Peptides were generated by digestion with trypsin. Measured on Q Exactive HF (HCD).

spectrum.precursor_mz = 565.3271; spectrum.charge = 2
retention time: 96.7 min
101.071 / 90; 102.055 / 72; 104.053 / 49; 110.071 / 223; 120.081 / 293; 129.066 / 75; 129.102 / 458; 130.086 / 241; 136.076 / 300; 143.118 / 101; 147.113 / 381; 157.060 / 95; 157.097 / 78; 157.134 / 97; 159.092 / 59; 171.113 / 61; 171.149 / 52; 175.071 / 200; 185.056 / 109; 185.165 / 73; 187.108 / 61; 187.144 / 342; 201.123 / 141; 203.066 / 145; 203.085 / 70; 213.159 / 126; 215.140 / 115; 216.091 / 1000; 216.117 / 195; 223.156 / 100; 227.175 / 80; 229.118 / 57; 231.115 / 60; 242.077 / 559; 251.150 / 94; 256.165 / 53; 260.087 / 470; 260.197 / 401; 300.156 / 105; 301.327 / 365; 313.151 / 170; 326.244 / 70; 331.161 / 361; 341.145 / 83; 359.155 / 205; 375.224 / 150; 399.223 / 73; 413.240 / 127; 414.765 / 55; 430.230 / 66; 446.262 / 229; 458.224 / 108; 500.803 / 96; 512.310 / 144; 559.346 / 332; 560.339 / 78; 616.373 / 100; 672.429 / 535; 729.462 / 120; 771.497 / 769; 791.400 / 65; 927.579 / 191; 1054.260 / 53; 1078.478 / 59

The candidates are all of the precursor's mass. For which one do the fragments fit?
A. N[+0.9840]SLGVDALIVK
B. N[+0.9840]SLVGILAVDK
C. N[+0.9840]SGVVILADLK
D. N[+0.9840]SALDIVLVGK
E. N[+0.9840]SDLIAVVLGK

Best fit: C
Matched b and y ion counts: 3 for A, 3 for B, 12 for C, 3 for D and 3 for E.

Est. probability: 0.98
Assignments:
771.497  y7
242.077  b3-H2O
672.429  y6
260.087  b3
129.102  y1-H2O
260.197  y2
147.113  y1
331.161  a4
559.346  y5
130.086  y1-NH3
446.262  y4
359.155  b4
175.071  a2
927.579  y9
375.224  y3
203.066  b2
201.123  internal DL-CO
413.240  internal ILAD
213.159  internal VI
185.056  b2-H2O
458.224  b5
300.156  internal LAD
341.145  b4-H2O
227.175  internal IL
157.097  internal GV
185.165  internal VI-CO
326.244  internal VIL
430.230  a5
229.118  internal DL
256.165  internal GVV